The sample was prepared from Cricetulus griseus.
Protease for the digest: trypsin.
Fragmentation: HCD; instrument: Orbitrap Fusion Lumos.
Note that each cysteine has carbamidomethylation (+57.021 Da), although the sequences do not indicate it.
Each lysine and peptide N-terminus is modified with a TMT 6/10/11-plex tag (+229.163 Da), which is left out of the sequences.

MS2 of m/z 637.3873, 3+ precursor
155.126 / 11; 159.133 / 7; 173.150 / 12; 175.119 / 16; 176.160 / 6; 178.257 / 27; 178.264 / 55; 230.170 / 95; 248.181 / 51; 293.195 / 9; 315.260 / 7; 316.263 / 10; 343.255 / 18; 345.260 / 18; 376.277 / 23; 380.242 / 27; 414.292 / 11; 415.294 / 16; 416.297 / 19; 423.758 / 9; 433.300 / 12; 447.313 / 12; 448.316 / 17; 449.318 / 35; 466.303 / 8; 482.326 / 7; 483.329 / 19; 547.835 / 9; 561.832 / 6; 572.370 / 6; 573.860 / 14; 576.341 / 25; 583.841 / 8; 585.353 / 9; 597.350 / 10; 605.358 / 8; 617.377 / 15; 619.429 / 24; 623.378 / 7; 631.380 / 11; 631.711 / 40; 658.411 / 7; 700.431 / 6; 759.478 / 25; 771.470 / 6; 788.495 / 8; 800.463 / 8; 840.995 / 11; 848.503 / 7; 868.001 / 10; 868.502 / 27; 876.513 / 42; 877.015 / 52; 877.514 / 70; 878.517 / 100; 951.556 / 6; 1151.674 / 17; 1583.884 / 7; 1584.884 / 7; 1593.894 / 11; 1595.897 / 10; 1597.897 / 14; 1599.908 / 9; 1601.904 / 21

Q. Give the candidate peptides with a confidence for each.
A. GKDSLYAQGKR (0.99)

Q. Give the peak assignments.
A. [(230.17, "tag ion"), (631.71, "precursor-NH3+++"), (380.24, "b3++"), (759.48, "b3+"), (576.34, "y8++"), (1151.67, "y8+"), (175.12, "y1+"), (631.38, "precursor-H2O+++"), (597.35, "b7++"), (423.76, "b4++"), (788.50, "y5+"), (951.56, "y6+"), (561.83, "b6++"), (771.47, "y5-NH3+"), (700.43, "y4-NH3+"), (572.37, "y3-NH3+")]

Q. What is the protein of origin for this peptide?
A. 60S ribosomal protein L36a-like isoform X2 (Rpl36al, A0A9J7G205), residues 177 to 187 (shared; other genes: 12).

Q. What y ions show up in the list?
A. y1, y5, y6 and y8.